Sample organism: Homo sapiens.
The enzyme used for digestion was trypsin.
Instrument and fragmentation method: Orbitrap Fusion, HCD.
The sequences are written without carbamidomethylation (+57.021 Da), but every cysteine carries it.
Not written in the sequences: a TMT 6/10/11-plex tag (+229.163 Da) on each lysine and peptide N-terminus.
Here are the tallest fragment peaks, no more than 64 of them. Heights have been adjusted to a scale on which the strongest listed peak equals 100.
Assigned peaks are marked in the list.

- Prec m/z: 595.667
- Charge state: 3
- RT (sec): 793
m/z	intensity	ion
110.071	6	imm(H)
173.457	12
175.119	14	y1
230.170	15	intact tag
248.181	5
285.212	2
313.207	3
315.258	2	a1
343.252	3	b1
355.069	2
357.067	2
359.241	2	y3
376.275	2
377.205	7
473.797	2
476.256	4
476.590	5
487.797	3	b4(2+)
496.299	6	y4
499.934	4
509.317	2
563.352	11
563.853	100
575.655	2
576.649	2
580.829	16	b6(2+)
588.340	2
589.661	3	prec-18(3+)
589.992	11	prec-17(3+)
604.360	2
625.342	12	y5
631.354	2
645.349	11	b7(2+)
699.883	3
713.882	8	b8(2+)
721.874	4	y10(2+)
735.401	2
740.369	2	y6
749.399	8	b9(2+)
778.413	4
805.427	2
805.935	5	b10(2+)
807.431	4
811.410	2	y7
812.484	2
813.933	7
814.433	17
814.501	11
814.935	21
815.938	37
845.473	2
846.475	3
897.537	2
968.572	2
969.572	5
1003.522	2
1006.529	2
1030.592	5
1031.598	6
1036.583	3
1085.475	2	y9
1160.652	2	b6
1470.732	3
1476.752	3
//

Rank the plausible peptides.
LKCNADEHAIR - high, 99%

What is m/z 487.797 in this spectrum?
Ion: b4(2+). m/z: 487.797. Corresponds to the first 4 residues (LKCN), charge 2+.